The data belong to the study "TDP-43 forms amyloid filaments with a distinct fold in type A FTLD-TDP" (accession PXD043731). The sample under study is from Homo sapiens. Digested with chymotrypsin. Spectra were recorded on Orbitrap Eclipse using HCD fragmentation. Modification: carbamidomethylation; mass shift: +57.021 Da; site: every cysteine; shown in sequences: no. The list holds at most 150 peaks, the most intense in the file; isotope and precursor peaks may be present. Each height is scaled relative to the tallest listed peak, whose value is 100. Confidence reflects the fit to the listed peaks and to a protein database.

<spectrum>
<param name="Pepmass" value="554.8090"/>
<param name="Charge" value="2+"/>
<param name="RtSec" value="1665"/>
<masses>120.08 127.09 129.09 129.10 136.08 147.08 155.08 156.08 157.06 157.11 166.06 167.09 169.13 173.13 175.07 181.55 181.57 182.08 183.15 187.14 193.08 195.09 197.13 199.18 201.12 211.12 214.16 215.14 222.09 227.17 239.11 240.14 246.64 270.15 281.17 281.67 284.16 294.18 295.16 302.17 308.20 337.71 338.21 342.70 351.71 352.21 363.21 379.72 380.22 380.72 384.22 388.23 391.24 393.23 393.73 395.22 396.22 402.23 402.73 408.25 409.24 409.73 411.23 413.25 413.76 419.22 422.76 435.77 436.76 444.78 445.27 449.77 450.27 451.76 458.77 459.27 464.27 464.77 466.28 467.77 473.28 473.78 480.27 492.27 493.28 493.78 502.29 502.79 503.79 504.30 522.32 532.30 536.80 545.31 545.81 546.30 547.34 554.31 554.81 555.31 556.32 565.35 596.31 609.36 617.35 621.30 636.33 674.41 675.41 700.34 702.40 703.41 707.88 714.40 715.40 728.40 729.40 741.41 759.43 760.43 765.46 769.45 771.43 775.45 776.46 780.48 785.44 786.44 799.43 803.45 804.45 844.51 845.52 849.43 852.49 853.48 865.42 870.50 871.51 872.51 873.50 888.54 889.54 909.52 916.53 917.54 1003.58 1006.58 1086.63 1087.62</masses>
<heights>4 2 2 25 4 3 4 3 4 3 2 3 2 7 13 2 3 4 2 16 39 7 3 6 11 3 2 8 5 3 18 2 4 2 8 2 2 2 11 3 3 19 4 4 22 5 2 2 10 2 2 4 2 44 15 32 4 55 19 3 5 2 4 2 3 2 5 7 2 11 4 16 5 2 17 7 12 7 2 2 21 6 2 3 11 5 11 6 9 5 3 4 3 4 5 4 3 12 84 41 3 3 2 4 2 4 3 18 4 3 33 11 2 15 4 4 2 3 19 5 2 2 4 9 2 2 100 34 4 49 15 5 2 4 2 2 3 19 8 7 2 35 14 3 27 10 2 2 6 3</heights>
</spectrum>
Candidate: THRPPITISS
Assignment confidence: 99%
Share of listed intensity explained: 71%
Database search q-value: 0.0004
Taxon: Homo sapiens
Peptide ends: one end was not made by the enzyme
Stretches of unproven order: T1-H2
Interpreted peaks: {"193.08": "y2", "617.35": "y6", "714.40": "y7", "870.50": "y8", "239.11": "b2", "395.22": "b3", "492.27": "b4", "295.16": "b5²⁺", "702.40": "b6", "351.71": "b6²⁺", "803.45": "b7", "402.23": "b7²⁺", "916.53": "b8", "458.77": "b8²⁺", "1003.58": "b9", "502.29": "b9²⁺", "175.07": "y2-H2O", "852.49": "y8-H2O", "853.48": "y8-NH3", "342.70": "b6-H2O²⁺", "785.44": "b7-H2O", "393.23": "b7-H2O²⁺", "449.77": "b8-H2O²⁺", "493.28": "b9-H2O²⁺", "211.12": "a2", "464.27": "a4", "674.41": "a6", "775.45": "a7", "888.54": "a8", "545.81": "precursor-H2O²⁺", "546.30": "precursor-NH3²⁺", "554.81": "precursor²⁺", "173.13": "IS-CO internal", "187.14": "IT-CO internal", "197.13": "IT-H2O internal", "201.12": "IS internal", "215.14": "IT internal", "284.16": "TIS-H2O internal", "302.17": "TIS internal", "308.20": "PPI internal", "609.36": "PPITIS internal", "352.21": "b6²⁺ iso1", "393.73": "b7-H2O²⁺ iso1", "396.22": "b3 iso1", "402.73": "b7²⁺ iso1", "450.27": "b8-H2O²⁺ iso1", "459.27": "b8²⁺ iso1", "493.78": "b9-H2O²⁺ iso1", "502.79": "b9²⁺ iso1", "555.31": "precursor²⁺ iso1", "675.41": "a6 iso1", "703.41": "b6 iso1", "715.40": "y7 iso1", "776.46": "a7 iso1", "786.44": "b7-H2O iso1", "804.45": "b7 iso1", "871.51": "y8 iso1", "872.51": "y8 iso2", "889.54": "a8 iso1", "917.54": "b8 iso1"}